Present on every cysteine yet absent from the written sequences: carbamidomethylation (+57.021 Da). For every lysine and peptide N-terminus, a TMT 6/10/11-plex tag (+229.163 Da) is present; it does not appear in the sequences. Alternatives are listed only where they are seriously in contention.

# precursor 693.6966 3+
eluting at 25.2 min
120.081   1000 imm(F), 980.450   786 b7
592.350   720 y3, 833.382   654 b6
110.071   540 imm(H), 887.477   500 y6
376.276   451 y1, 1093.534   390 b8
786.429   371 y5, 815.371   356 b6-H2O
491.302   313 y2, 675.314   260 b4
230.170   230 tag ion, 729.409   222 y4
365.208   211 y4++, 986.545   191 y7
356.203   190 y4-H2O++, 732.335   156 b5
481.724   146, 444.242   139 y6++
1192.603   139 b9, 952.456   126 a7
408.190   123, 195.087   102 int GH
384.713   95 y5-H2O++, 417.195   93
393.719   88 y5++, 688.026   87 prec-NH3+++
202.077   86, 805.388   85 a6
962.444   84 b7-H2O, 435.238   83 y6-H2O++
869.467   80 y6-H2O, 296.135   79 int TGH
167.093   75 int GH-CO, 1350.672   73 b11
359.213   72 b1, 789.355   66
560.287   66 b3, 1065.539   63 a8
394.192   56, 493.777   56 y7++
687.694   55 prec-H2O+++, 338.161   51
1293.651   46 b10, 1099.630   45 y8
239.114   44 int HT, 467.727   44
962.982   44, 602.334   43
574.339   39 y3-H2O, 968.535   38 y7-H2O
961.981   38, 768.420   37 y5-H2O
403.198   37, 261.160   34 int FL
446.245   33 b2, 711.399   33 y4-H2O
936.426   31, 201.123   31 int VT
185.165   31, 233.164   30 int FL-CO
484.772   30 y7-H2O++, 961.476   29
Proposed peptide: Q(deam)SNDGTFLVTGHTDK [high]
Modifications: deamidation on Q1 | Elemental formula: C84[13C]8H145N21[15N]2O31 | Mass error: -0.3 ppm | Share of listed intensity explained: 91% | Backbone bonds with an ion: 14 of 14 | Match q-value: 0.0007 | Protein match: OmpA family protein (EU348_11990, A0A411DNB2) | Location: 385-399 | Observed mass: 2078.068 Da

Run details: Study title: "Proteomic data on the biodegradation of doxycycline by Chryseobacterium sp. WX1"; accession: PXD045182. The sample originates from Chryseobacterium sp. P567. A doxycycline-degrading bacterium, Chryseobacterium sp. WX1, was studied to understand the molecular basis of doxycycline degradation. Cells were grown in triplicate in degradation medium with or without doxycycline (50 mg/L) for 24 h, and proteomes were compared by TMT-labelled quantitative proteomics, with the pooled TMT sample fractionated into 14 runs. Sample details: strain: WX1; material: cells; time: 24 h; medium: doxycycline degradation medium. Digestion enzyme: trypsin. For these measurements the instrument was Orbitrap Exploris 480 and fragmentation was done by HCD.